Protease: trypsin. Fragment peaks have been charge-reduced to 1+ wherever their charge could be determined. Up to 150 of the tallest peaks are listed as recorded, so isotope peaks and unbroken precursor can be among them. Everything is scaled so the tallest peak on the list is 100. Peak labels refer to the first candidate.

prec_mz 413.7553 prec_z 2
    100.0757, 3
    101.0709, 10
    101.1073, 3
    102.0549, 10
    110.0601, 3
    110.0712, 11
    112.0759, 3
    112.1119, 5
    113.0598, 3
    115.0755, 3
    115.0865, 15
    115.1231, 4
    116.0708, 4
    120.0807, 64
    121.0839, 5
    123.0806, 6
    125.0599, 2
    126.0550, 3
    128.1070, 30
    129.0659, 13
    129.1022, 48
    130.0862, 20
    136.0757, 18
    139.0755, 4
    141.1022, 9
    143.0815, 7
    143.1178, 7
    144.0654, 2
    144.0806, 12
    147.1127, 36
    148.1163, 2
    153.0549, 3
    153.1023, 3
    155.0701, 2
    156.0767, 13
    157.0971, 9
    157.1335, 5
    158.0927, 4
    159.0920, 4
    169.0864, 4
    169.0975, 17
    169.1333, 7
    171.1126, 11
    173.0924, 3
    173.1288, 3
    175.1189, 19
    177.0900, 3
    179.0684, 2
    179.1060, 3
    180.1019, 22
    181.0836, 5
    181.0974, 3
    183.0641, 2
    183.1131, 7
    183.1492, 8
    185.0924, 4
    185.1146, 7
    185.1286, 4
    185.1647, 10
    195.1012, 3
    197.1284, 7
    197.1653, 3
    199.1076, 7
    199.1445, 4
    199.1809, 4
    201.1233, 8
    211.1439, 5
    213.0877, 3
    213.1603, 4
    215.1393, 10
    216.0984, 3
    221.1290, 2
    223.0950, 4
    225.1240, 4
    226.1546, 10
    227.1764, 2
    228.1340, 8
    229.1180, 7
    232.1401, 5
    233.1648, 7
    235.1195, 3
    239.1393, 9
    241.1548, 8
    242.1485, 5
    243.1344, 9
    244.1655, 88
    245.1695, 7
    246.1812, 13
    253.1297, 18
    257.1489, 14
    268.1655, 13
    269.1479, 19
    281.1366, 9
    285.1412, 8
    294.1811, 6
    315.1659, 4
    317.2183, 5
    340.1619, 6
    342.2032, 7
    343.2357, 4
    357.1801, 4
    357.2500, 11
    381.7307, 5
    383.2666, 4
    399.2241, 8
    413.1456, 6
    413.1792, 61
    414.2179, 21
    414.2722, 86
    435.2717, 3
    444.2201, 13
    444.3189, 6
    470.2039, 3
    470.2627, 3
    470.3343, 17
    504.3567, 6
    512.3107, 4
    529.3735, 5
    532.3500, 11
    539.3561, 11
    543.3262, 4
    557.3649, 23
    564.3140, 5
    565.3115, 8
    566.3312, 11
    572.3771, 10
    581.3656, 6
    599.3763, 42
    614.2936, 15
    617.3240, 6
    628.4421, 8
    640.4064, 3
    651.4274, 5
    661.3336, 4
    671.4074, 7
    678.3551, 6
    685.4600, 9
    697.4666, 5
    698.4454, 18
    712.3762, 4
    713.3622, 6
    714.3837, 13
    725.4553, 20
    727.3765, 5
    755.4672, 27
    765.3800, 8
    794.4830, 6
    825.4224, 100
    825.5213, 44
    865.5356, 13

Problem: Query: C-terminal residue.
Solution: It is lysine (K).

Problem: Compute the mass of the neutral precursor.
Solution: The m/z less the proton mass (1.00728), all multiplied by 2, is 825.496 Da.

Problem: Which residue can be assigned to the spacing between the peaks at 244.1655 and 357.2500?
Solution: The observed gap, 113.0845, agrees with the residue mass of leucine or isoleucine (L/I), 113.0841.

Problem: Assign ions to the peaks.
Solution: a2 = 101.0709 | immonium K = 101.1073 | immonium E = 102.0549 | b2 = 129.0659 | y1-H2O = 129.1022 | y1-NH3 = 130.0862 | y1 = 147.1127 | y1 13C = 148.1163 | y2-H2O = 226.1546 | b3 = 228.1340 | y2 = 244.1655 | y2 13C = 245.1695 | internal VEL = 342.2032 | b4 = 357.1801 | y3 = 357.2500 | internal GVEL = 399.2241 | b5 = 470.2627 | y4 = 470.3343 | y5-H2O = 581.3656 | y5 = 599.3763 | y6 = 698.4454 | y7 = 755.4672

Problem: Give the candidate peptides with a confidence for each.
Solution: AGVELLPK
Match probability: 0.99

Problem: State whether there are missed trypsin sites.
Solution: None present.

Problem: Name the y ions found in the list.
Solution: y1, y2, y3, y4, y5, y6 and y7.

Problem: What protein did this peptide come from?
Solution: Glutathione S-transferase 3, mitochondrial (LOC104215339, A0A1U7VNG0, Nicotiana sylvestris), residues 2 to 9; number of other genes with the same peptide: 1.